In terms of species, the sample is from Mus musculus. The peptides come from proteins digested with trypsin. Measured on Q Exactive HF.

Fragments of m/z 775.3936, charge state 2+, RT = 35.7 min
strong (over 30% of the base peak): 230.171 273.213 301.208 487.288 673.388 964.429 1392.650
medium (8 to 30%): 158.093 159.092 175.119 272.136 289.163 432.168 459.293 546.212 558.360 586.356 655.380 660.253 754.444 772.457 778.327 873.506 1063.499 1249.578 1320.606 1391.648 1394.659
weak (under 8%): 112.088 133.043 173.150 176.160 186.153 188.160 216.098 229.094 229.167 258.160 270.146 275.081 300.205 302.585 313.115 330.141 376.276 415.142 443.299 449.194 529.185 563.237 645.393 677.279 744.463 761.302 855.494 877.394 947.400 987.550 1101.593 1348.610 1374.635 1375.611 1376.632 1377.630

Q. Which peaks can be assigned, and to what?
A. 175.119 = y1 +R; 289.163 = y2 +N; 449.194 = y3 +C(cam); 563.237 = y4 +N; 677.279 = y5 +N; 778.327 = y6 +T; 877.394 = y7 +V; 964.429 = y8 +S; 1063.499 = y9 +V; 1249.578 = y10 +W; 301.208 = b1 +(tmt)-A; 487.288 = b2 +W; 586.356 = b3 +V; 673.388 = b4 +S; 772.457 = b5 +V; 873.506 = b6 +T; 987.550 = b7 +N; 1101.593 = b8 +N; 158.093 = y1-17; 272.136 = y2-17; 432.168 = y3-17; 546.212 = y4-17; 660.253 = y5-17; 761.302 = y6-17; 947.400 = y8-17; 655.380 = b4-18; 754.444 = b5-18; 855.494 = b6-18; 273.213 = a1; 459.293 = a2; 558.360 = a3; 645.393 = a4; 744.463 = a5; 216.098 = TN internal; 229.094 = NN internal; 275.081 = NC(cam) internal; 330.141 = TNN internal; 112.088 = immonium R-17; 133.043 = immonium C(cam); 159.092 = immonium W; 230.171 = tag ion

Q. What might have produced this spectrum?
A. (tmt)-AWVSVTNNC(cam)NR, probability 0.99

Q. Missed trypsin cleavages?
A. No missed sites.

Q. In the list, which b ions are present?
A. b1, b2, b3, b4, b5, b6, b7 and b8.

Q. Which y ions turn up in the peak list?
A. y1, y2, y3, y4, y5, y6, y7, y8, y9 and y10.

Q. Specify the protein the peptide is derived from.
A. Titin (Ttn, A2ASS6), residues 28112 to 28122.